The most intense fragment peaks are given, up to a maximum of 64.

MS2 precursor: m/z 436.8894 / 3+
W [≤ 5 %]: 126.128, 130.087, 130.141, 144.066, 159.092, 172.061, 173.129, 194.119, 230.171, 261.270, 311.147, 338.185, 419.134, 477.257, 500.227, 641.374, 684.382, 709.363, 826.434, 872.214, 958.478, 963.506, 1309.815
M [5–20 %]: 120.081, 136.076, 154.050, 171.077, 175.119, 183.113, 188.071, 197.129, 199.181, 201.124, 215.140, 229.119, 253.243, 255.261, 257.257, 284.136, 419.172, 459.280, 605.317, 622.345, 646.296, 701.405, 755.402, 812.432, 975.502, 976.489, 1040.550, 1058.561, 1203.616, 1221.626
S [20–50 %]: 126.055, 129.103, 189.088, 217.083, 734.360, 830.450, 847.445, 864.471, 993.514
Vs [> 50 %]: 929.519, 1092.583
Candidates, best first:
1. SEVELEQRRY, 0.99
Elemental formula: C55H89N17O20; Precursor error: -0.5 ppm; Matched intensity: 50%; Backbone bonds with an ion: 6 of 9; Species: Homo sapiens; Neutral mass: 1307.646 Da; Order not shown by the fragments: L5-E6, Q7-R8, R9-Y10
Peaks accounted for: y2 +RY = 338.19; y4 +QR = 622.35; y6 +LE = 864.47; y7 +E = 993.51; y8 +V = 1092.58; y9 +E = 1221.63; b2 +SE = 217.08; y3-NH3 = 477.26; y4-NH3 = 605.32; y5-NH3 = 734.36; y6-NH3 = 847.45; y7-H2O = 975.50; y7-NH3 = 976.49; y9-H2O = 1203.62; a2 = 189.09; int EV-CO = 201.12; int EV = 229.12; immonium Y = 136.08

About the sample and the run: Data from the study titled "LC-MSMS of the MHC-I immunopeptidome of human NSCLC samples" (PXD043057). Organism of origin: Homo sapiens. The sample: material: lung tumor tissue; clinical group: non-small cell lung carcinoma; extract: MHC class I immunoprecipitation (W6/32), eluted peptides. Enzyme: none (no digestion step). The measurements were made on orbitrap.